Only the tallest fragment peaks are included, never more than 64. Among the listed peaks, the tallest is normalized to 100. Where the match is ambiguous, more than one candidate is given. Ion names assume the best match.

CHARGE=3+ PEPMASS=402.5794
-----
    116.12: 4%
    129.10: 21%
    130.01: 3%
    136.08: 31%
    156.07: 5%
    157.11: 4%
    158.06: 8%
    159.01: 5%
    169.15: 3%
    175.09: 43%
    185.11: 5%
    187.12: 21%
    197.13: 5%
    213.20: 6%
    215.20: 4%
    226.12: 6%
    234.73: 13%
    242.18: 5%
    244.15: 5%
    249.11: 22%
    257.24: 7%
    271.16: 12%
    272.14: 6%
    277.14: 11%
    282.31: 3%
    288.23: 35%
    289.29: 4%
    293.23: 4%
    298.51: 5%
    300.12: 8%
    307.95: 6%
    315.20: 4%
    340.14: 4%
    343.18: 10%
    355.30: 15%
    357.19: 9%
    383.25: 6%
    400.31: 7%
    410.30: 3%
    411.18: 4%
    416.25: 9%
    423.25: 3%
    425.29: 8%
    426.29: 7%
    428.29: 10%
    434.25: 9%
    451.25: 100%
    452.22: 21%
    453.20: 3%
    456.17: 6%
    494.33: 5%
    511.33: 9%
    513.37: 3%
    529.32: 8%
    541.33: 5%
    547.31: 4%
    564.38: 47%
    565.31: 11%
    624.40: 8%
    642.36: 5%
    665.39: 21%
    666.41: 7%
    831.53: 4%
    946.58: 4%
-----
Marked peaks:
175.09 y1
288.23 y2
451.25 y3
226.12 y3++
564.38 y4
665.39 y5
425.29 y7++
242.18 b2
357.19 b3
428.29 b4
541.33 b5
642.36 b6
158.06 y1-NH3
434.25 y3-NH3
831.53 y7-H2O
416.25 y7-H2O++
340.14 b3-NH3
410.30 b4-H2O
411.18 b4-NH3
624.40 b6-H2O
271.16 b5++ or y2-NH3
136.08 imm. Y
452.22 y3 iso1
565.31 y4 iso1
666.41 y5 iso1
First choice: LKDALTLYLR - 0.98
Elemental formula: C56H96N14O15
Calculated mass: 1204.7180 Da
Error: -1.3 ppm
Matched intensity: 61%
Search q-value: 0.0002
Protein match: AMP nucleosidase (amn, A0A147JBH1)
Location: 22-31
Measured neutral mass: 1204.716 Da

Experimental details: The study covers Rhizobium sp. Leaf68 and Sphingomonas sp. Leaf257. Digested with trypsin. Fragment spectra were generated by HCD and measured on Orbitrap Fusion. Fragment m/z values are accurate only to about 0.5.